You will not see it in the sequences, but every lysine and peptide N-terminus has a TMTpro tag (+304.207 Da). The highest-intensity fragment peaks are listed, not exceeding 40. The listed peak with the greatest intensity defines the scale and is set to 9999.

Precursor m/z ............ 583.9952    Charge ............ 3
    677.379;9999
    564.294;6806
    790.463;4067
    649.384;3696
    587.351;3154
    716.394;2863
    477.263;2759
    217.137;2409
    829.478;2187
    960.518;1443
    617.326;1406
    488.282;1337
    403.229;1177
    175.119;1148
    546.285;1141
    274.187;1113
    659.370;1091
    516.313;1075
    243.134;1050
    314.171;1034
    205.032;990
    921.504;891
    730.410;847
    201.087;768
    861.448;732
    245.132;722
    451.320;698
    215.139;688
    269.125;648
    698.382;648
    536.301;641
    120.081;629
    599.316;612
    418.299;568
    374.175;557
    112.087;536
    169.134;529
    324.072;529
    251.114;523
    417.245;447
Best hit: GN[Deamidated]SIIMLEALERV
Est. probability: 98%
Competing matches: nothing close
Modifications: deamidation on N2 | Elemental formula: C70[13C]7H133N17[15N]2O24S
Fragment ions:
677.379  b4
564.294  b3
790.463  b5
649.384  a4
587.351  y5
716.394  y6
477.263  b2
217.137  int(IM-CO)
829.478  y7
960.518  y8
403.229  y3
546.285  b3-H2O
274.187  y2
659.370  b4-H2O
516.313  y4
243.134  int(LE)
314.171  int(LEA)
921.504  b6
201.087  int(EA)
245.132  int(IM)
215.139  int(LE-CO)
698.382  y6-H2O
536.301  a3
374.175  int(MLE)
112.087  imm(R-NH3)

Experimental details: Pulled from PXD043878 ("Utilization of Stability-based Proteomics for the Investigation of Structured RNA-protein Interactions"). The origin of the sample is Homo sapiens. The proteins had been digested by trypsin. The fragmentation method was HCD, and the measurements were made on Orbitrap Exploris 480.